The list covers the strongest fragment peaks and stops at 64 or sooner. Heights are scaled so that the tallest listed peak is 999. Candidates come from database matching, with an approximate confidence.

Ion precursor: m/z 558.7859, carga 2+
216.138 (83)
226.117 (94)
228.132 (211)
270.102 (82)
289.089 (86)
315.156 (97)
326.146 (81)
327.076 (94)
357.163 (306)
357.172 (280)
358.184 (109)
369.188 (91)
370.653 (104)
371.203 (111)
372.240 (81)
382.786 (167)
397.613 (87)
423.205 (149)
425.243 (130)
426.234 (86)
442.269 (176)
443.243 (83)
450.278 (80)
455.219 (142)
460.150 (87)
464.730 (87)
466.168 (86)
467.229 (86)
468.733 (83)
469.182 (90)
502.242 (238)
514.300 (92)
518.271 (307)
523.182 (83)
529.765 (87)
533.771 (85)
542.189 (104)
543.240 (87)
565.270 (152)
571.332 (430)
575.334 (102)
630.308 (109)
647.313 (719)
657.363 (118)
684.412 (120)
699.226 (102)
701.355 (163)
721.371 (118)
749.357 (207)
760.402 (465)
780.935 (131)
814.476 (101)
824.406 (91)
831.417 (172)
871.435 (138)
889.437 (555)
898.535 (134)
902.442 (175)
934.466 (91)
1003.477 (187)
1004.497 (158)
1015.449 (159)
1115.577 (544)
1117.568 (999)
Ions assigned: 371.20 [y3 +SHK]; 518.27 [y4 +F]; 647.31 [y5 +E]; 760.40 [y6 +L]; 889.44 [y7 +E]; 1003.48 [y8 +N]; 502.24 [y8²⁺]; 228.13 [b2 +LN]; 357.17 [b3 +E]; 315.16 [y5-H2O²⁺]; 871.44 [y7-H2O]
Putative peptide: LNELEFSHK
Reliability: 0.99
Other contenders: none close
Mods: none | Theoretical neutral mass: 1115.5611 Da | Explained intensity: 30% | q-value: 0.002 | Source protein: Large ribosomal subunit protein uL22 (rplV, Q9A8U8) | Position in protein: 45-53 | Taxon: Caulobacter vibrioides | Neutral mass: 1115.557 Da

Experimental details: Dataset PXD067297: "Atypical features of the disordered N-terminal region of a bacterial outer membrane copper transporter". Taxonomy: Caulobacter vibrioides NA1000. Sample conditions: strain: NA1000; medium: PYE. Enzyme: trypsin. Tandem mass spectra were obtained on timsTOF Pro.